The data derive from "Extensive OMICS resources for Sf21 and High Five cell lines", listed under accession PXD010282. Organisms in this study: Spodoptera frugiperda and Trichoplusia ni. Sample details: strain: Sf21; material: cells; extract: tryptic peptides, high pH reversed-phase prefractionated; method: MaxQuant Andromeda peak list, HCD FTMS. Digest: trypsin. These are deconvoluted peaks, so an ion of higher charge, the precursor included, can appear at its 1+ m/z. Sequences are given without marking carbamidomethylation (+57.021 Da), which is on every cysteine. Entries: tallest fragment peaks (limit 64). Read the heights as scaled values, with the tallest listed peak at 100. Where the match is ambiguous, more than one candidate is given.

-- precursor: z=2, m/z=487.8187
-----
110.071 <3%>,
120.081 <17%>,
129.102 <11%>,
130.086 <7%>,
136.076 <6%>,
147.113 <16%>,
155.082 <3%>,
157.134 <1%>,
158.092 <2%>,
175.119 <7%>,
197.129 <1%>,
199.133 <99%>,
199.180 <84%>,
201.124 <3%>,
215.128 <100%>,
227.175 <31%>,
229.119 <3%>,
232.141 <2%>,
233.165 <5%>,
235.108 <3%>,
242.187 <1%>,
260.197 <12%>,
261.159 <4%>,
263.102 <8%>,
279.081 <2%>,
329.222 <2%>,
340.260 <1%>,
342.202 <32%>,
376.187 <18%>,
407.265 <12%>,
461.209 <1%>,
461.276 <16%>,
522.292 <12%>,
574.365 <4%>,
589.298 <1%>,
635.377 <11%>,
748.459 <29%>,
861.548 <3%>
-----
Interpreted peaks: 147.11 y1 +K | 260.20 y2 +I | 407.27 y3 +F | 522.29 y4 +D | 635.38 y5 +L | 748.46 y6 +L | 861.55 y7 +I | 227.18 b2 +LI | 340.26 b3 +L | 129.10 y1-H2O | 130.09 y1-NH3 | 242.19 y2-H2O | 199.18 a2 | 201.12 int(LD-CO) | 229.12 int(LD) | 233.17 int(FI-CO) | 235.11 int(DF-CO) | 261.16 int(FI) | 263.10 int(DF) | 342.20 int(LLD) | 376.19 int(LDF) | 120.08 imm(F)
Best hit: LILLDFIK (confidence 0.90); else LILLDFLK (confidence 0.05)
Intensity explained: 56%
Stretches of unproven order: none